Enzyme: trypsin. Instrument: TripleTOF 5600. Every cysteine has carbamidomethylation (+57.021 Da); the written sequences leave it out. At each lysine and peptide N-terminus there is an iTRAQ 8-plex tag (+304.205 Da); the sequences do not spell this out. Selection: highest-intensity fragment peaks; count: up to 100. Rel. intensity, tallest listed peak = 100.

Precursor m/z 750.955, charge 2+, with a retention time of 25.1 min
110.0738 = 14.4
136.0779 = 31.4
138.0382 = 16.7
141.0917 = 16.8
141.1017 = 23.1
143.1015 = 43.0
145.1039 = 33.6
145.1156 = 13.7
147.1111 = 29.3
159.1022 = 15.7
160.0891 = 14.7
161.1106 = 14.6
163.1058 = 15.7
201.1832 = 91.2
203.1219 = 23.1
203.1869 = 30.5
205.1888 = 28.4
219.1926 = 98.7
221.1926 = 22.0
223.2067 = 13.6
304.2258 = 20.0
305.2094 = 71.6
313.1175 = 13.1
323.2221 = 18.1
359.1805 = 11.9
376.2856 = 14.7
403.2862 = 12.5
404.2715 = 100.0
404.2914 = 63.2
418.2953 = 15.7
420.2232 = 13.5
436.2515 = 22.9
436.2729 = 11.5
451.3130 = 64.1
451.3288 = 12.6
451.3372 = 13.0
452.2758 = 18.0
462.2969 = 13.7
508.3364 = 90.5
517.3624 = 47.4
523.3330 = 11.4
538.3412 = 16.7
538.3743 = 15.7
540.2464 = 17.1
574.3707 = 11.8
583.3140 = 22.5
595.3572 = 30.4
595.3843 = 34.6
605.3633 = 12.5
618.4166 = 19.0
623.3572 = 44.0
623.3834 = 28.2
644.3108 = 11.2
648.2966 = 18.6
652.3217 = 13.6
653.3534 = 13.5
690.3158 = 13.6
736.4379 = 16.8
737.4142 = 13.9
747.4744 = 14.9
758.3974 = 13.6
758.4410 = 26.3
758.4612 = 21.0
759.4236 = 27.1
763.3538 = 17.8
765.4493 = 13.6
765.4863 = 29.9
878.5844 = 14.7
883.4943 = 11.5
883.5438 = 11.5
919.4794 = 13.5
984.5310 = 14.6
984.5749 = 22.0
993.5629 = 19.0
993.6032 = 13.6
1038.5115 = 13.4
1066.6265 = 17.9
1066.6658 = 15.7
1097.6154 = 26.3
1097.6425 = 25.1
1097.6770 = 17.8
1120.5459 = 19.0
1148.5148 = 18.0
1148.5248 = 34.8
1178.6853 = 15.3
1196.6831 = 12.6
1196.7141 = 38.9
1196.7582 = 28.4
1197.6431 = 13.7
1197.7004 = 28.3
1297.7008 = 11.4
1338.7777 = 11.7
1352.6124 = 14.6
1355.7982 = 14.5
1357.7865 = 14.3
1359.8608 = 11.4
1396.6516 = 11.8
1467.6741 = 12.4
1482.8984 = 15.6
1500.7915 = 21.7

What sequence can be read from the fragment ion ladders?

The precursor m/z of 750.955 at charge 2+ translates to a neutral mass of 1499.895 Da.

y fragments, read from the C-terminus, starting with one water and one proton (19.018):
y1 451.3130: +432.2952 = K(+304.21)
y2 508.3364: +57.0234 = G
y3 623.3572: +115.0208 = tentatively D
y4 736.4379: +113.0807 = L/I
y? 1097.6425: +361.2046 = an open gap
Final y -> MH+: 403.26 = V with the terminal +304.21

b ladder as read from the N-terminus, with a proton (1.007) as the base:
b1 404.2715: +403.2642 = V with the terminal +304.21
b2 517.3624: +113.0909 = L/I
b3 618.4166: +101.0542 = T
b4 765.4863: +147.0697 = F
b6 993.6032: +228.1169 = possibly D + L/I, or E + V (order not shown)
Whole peptide (MH+, less water) minus the last b ion: 489.29 = an open gap

Partial sequence: VLTFL<115.0208>GK. L is written for L/I.

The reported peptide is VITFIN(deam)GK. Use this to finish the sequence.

Gap 115.0208 -> N(deam) (115.027)
Calculated mass 1499.917 Da; observed 1499.895 Da.

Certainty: 0.99
Labelled peaks:
y1 +K	451.3130
y2 +G	508.3364
y3 +N(deam)	623.3572
y4 +I	736.4379
y6 +TF	984.5749
y7 +I	1097.6425
b1 +V	404.2715
b2 +I	517.3624
b3 +T	618.4166
b4 +F	765.4863
b6 +IN(deam)	993.6032
b4-18	747.4744
a1	376.2856
whole tag	305.2094